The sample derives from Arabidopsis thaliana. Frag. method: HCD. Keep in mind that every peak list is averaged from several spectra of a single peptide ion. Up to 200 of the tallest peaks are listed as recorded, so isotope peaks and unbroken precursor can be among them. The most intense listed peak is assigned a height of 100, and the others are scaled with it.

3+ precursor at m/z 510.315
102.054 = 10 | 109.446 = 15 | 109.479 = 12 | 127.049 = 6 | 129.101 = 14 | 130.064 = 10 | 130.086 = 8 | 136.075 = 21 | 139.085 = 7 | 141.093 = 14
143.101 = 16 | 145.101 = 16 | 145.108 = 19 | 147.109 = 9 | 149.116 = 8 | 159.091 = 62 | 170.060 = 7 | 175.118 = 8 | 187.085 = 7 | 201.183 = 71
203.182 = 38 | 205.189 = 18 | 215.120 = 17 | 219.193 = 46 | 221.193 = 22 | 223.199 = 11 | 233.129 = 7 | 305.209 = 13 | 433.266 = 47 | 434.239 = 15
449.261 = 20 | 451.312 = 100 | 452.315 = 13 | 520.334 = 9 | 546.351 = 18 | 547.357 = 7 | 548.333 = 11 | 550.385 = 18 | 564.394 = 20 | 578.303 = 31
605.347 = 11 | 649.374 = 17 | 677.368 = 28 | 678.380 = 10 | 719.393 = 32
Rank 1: [iTRAQ8plex]-SGVGNLFVK[iTRAQ8plex]
How sure: high
Calculated monoisotopic mass: 1527.9234 Da | Matched intensity: 25% | Protein's organism: Arabidopsis thaliana | Order not shown by the fragments: S1-G2, L6-F7
Fragment assignments: 451.31 = y1, 719.39 = b5, 449.26 = b2, 550.39 = y2, 305.21 = intact tag, 452.32 = y1 iso1, 548.33 = b3, 605.35 = b4, 520.33 = a3